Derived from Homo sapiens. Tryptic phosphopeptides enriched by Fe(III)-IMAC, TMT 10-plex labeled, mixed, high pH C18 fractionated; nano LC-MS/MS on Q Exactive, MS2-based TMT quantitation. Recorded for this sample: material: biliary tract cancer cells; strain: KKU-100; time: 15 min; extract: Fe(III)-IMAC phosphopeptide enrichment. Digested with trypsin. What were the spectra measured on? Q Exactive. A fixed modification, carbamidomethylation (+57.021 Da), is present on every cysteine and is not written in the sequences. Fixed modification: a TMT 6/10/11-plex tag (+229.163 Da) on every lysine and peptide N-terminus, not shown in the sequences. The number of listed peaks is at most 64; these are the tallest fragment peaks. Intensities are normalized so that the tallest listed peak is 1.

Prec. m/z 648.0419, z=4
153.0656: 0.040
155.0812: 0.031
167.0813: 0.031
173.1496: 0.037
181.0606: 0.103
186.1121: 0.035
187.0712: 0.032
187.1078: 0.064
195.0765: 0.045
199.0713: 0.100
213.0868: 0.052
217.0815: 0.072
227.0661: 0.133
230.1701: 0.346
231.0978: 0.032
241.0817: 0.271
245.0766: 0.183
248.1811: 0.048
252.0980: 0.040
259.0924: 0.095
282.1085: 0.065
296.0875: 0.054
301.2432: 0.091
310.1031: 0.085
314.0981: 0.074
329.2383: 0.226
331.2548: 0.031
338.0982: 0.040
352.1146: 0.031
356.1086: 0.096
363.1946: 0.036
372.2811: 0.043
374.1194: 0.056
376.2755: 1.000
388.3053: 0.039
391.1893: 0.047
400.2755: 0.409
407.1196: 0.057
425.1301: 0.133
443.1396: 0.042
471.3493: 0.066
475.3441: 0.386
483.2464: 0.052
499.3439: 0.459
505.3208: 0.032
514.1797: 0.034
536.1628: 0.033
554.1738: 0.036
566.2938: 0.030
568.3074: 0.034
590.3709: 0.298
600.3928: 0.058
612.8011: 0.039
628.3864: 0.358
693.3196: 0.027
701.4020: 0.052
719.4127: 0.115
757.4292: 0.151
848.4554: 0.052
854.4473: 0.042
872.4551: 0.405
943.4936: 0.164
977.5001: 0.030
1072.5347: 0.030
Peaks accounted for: y1 at 376.2755; b3 at 499.3439; b2 at 400.2755; b6 at 872.4551; y2 at 475.3441; b4 at 628.3864; cleaved tag at 230.1701; y3 at 590.3709; int. EE-H2O at 241.0817; b1 at 329.2383; int. ED at 245.0766; b7 at 943.4936; b5 at 757.4292; int. ED-H2O at 227.0661; y4 at 719.4127; int. EED-H2O at 356.1086; int. EE at 259.0924; a1 at 301.2432; int. ED-CO at 217.0815; a3 at 471.3493; a4 at 600.3928; int. EED at 374.1194; y4-H2O at 701.4020; y5 at 848.4554; a2 at 372.2811; b6-H2O at 854.4473; int. DA at 187.0712; int. EE-CO at 231.0978; b8 at 1072.5347; y6 at 977.5001
Candidates:
1) VAVEEDAES(+79.97)EDEEEEDVK: firm
Cleavages seen: 14 of 17; Species: Homo sapiens